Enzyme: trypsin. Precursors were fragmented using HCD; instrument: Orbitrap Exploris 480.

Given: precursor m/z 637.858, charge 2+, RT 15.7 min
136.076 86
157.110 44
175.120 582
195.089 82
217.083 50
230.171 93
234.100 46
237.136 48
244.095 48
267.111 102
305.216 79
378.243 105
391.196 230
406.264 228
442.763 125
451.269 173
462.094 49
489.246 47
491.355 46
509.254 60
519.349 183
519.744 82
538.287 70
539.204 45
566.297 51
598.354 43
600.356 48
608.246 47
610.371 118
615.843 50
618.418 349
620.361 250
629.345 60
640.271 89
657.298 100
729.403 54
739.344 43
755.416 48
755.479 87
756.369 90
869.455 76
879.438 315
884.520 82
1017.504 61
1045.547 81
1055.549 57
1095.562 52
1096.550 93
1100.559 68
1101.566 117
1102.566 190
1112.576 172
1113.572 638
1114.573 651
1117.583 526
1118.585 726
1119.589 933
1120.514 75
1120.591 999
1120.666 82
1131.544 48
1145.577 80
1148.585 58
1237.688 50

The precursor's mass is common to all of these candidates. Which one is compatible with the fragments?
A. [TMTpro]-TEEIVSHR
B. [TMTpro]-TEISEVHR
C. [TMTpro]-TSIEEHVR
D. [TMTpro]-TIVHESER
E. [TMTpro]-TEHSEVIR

The peptide is [TMTpro]-TIVHESER (D). The b and y ions that match come to 3 for A, 3 for B, 3 for C, 12 for D and 3 for E.

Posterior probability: 0.99
What each peak is:
y1 175.120
b3 618.418
y3 391.196
b1 406.264
b2 519.349
b5++ 442.763
b4++ 378.243
y5 657.298
y6 756.369
y5-NH3 640.271
b4 755.479
b5 884.520
tag ion 305.216
y7 869.455
precursor-NH3++ 629.345
a2 491.355
y1-H2O 157.110
y6-NH3 739.344